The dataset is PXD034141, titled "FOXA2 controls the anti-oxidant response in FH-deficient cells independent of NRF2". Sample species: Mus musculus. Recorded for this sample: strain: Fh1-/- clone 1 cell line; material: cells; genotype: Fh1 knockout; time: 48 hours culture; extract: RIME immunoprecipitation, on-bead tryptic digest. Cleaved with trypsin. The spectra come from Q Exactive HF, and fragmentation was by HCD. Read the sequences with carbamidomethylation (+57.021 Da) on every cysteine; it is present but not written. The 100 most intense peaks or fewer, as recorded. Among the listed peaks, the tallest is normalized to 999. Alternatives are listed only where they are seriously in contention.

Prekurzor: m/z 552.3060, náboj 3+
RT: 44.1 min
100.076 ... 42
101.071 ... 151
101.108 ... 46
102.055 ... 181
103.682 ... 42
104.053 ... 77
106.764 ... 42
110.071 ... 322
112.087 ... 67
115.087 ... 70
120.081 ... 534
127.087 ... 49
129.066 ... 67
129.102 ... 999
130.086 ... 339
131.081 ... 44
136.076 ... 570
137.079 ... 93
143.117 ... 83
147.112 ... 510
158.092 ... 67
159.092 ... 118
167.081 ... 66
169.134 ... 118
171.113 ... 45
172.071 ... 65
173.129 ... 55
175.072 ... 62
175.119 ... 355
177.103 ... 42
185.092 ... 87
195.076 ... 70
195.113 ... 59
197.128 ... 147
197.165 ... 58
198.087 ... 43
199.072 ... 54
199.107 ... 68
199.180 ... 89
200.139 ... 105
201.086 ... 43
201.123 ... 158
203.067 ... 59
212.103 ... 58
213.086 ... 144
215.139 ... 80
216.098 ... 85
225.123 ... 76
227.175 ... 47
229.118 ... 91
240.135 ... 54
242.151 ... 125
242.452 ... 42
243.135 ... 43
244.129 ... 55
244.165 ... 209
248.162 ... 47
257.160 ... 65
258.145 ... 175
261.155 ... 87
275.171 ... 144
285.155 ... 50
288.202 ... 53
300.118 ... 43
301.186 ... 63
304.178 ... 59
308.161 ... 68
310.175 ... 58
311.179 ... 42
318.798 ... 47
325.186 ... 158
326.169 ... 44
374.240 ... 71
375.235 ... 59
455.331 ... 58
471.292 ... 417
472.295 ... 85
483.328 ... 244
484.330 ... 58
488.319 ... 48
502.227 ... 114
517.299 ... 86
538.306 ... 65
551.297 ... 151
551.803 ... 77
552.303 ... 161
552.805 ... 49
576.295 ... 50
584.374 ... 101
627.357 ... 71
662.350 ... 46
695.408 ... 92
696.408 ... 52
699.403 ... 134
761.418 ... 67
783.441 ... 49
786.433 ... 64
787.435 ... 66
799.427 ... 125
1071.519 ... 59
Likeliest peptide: KLGALPDSSSDLPVQK
Certainty: almost certain
Mods: none
Formula: C72H123N19O25
Precursor mass error: +1.5 ppm
Explained intensity: 38%
Backbone bonds with an ion: 9 of 15
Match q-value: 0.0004
Taxon: Mus musculus
Order not shown by the fragments: K1-L5, P6-D7
Labelled peaks: 129.10 y(1)-H2O, 147.11 y(1), 471.29 y(4), 130.09 y(1)-NH3, 483.33 b(5), 258.15 y(2)-NH3, 552.30 prec^3+, 325.19 PVQ internal, 101.07 immonium Q, 275.17 y(2), 699.40 y(6), 242.15 LGA internal, 584.37 y(5), 695.41 b(7), 472.30 y(4) isotope, 374.24 y(3), 257.16 y(2)-H2O, 786.43 y(7), 455.33 a(5), 484.33 b(5) isotope, 696.41 b(7) isotope, 101.11 a(1), 326.17 LPD internal, 300.12 PDS internal